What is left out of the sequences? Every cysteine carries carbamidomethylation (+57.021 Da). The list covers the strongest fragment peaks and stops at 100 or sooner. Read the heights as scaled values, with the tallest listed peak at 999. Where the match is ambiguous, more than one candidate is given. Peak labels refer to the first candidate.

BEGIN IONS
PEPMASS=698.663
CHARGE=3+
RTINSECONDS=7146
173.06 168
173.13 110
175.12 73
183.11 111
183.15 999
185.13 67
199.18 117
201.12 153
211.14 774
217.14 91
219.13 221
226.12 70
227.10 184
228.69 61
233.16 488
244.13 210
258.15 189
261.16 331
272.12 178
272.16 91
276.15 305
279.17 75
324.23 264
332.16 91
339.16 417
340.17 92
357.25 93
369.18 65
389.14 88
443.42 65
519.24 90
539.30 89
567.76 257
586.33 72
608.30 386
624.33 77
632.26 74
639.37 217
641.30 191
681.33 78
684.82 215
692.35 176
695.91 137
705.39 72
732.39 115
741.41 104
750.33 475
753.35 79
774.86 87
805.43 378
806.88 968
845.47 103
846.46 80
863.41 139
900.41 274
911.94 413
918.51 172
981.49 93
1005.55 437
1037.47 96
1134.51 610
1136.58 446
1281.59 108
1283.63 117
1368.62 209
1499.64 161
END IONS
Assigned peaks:
276.15  y_2
753.35  y_6
900.41  y_7
1037.47  y_8
519.24  y_8²⁺
1134.51  y_9
567.76  y_9²⁺
1281.59  y_10
641.30  y_10²⁺
1368.62  y_11
684.82  y_11²⁺
1499.64  y_12
750.33  y_12²⁺
806.88  y_13²⁺
863.41  y_14²⁺
911.94  y_15²⁺
608.30  y_15³⁺
173.06  b_2
272.12  b_3
369.18  b_4
258.15  y_2-H2O
981.49  y_17-NH3²⁺
244.13  a_3
324.23  internal-PII
332.16  internal-IMS
Putative IDs: {"N(+0.98)GVPIIMSFPHFYQADEK": 0.85}
Formula: C97H140N22O28S
Explained intensity: 44%
Cleavages seen: 12 of 17
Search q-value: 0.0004

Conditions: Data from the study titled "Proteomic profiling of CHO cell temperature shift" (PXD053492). Sample: Cricetulus griseus. Sample details: strain: CHO-K1 (monoclonal antibody producing); material: cells; medium: SFM-II; treatment: temperature shift to 31 °C. Digested with trypsin. Which instrument and fragmentation? Orbitrap Eclipse and HCD.